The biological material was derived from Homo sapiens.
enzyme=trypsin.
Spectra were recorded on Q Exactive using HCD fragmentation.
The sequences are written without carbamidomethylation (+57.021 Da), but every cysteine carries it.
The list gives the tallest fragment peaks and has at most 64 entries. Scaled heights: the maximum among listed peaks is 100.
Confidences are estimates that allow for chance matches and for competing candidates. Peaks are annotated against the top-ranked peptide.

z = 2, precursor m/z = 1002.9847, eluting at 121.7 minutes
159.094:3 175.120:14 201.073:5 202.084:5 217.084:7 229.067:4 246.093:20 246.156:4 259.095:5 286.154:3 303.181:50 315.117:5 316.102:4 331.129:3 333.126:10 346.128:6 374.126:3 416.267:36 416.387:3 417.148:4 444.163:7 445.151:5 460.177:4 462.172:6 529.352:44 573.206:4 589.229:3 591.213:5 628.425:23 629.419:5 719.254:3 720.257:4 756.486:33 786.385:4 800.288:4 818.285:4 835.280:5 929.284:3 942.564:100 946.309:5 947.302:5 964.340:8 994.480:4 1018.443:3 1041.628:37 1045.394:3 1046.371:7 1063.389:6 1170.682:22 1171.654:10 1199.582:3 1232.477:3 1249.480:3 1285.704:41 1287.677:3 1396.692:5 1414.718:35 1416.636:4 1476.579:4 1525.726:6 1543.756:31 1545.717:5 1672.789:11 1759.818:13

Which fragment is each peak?
159.094 -> imm(W) | 175.120 -> y_1 | 202.084 -> int(NS) | 217.084 -> int(SE) | 229.067 -> b_2-NH3 | 246.093 -> b_2 | 246.156 -> y_2 | 259.095 -> int(EE) | 286.154 -> y_3-NH3 | 303.181 -> y_3 | 315.117 -> b_3-H2O | 316.102 -> b_3-NH3 | 331.129 -> int(NSE) | 333.126 -> b_3 | 346.128 -> int(SEE) | 416.267 -> y_4 | 444.163 -> b_4-H2O | 445.151 -> b_4-NH3 | 462.172 -> b_4 | 529.352 -> y_5 | 573.206 -> b_5-H2O | 591.213 -> b_5 | 628.425 -> y_6 | 720.257 -> b_6 | 756.486 -> y_7 | 835.280 -> b_7 | 942.564 -> y_8 | 946.309 -> b_8-H2O | 947.302 -> b_8-NH3 | 964.340 -> b_8 | 994.480 -> precursor-NH3++ | 1041.628 -> y_9 | 1045.394 -> b_9-H2O | 1046.371 -> b_9-NH3 | 1063.389 -> b_9 | 1170.682 -> y_10 | 1232.477 -> b_10-NH3 | 1249.480 -> b_10 | 1285.704 -> y_11 | 1414.718 -> y_12 | 1476.579 -> b_12 | 1543.756 -> y_13 | 1672.789 -> y_14 | 1759.818 -> b_15

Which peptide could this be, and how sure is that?
1. MNSEEEDEVWQVIIGAR (confidence 99%)

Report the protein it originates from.
Diablo IAP-binding mitochondrial protein (DIABLO, Q9NR28), residues 124 to 140.

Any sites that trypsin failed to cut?
The peptide contains none.

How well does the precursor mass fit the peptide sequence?
Calculated m/z 1002.9702 implies an error of +14.5 ppm.

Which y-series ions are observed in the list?
y1, y2, y3, y4, y5, y6, y7, y8, y9, y10, y11, y12, y13 and y14.